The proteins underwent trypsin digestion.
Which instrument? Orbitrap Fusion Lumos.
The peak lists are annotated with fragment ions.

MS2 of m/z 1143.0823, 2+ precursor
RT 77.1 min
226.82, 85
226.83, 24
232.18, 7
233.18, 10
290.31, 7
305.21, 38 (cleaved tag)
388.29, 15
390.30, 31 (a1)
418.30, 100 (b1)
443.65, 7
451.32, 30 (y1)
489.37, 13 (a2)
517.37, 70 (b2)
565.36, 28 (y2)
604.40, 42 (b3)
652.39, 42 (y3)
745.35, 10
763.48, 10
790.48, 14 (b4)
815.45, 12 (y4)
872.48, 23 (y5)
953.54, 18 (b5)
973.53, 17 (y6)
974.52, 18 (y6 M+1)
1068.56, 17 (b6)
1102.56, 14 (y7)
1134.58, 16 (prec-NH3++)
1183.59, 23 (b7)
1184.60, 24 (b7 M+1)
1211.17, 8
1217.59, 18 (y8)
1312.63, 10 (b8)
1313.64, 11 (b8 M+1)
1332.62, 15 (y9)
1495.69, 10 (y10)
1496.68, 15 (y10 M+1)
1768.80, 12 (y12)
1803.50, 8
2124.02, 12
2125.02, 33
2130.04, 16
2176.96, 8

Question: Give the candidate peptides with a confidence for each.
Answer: {"(tmtpro)-LVSWYDN(deam)ETGYSNK(tmtpro)": "99%"}

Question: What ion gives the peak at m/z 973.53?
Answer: The peak at m/z 973.53 is y6: the last 6 residues (TGYSNK), charge 1+.